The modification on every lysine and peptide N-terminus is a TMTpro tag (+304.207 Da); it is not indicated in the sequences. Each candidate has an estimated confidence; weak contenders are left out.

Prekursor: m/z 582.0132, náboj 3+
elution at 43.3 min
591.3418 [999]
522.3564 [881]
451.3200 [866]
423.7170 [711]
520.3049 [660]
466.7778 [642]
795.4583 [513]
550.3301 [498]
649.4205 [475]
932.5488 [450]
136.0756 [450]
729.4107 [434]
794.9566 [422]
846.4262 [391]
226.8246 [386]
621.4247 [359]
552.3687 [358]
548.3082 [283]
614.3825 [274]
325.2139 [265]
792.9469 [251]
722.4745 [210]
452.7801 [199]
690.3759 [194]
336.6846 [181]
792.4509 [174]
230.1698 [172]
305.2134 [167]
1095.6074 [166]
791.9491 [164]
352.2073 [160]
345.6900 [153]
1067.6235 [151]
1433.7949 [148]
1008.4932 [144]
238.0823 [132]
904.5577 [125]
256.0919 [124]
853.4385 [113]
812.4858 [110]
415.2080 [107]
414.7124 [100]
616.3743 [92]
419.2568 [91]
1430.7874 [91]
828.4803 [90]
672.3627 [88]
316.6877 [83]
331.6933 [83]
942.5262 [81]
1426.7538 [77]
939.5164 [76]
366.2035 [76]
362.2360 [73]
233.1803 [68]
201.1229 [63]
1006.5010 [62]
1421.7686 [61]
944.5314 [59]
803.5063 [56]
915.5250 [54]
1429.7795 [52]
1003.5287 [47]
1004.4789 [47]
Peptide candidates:
1) RTAVAEYPTK	0.99
Formula: C66[13C]14H132N16[15N]4O22
Mass error: +0.1 ppm
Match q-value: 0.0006
Order not shown by the fragments: R1-A5
Peak labels:
y1	451.3200
y2	552.3687
y3	649.4205
y3++	325.2139
y4	812.4858
b5	803.5063
b6	932.5488
b6++	466.7778
b7	1095.6074
b7++	548.3082
y4-NH3	795.4583
b3-NH3	616.3743
b6-NH3	915.5250
a6	904.5577
a7	1067.6235
imm(Y)	136.0756
whole tag	305.2134

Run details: Proteins were cut into peptides with trypsin. Spectra were acquired on Orbitrap Fusion Lumos.